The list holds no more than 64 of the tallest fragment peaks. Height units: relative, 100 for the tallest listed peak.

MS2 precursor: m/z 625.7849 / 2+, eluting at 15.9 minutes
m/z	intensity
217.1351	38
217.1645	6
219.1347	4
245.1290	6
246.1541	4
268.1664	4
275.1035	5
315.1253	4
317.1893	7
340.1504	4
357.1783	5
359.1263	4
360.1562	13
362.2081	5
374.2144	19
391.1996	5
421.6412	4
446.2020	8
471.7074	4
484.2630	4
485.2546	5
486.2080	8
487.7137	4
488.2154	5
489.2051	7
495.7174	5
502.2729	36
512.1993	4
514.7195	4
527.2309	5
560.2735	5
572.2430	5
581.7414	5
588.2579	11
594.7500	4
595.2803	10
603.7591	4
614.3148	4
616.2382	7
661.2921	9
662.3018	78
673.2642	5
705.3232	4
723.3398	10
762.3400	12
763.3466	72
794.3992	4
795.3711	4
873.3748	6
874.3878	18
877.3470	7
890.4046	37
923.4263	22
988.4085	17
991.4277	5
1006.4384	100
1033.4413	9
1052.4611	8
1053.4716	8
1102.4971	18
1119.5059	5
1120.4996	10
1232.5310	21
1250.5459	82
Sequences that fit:
1. MIDQTC[+57.0215]QGAAR (confidence 0.99)
PTMs: carbamidomethylation on C6
Formula: C48H83N17O18S2
Calculated mass: 1249.5543 Da
Precursor error: +0.7 ppm
Matched intensity: 63%
Backbone bonds with an ion: 9 of 10
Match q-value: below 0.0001
Precursor neutral mass: 1249.555 Da
Labelled peaks:
217.1351 a2
245.1290 b2
246.1541 y2
317.1893 y3
360.1562 b3
374.2144 y4
446.2020 y8++
485.2546 y5-NH3
488.2154 b4
502.2729 y5
560.2735 y10++
572.2430 b5-NH3
662.3018 y6
763.3466 y7
874.3878 y8-NH3
877.3470 b7
988.4085 y9-H2O
1006.4384 y9
1102.4971 y10-NH3
1119.5059 y10
1250.5459 precursor

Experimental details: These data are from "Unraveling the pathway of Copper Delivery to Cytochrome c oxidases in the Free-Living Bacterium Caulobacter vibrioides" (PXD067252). Sample species: Caulobacter vibrioides NA1000. Proteolysis: trypsin. The experiment used timsTOF Pro as its mass spectrometer.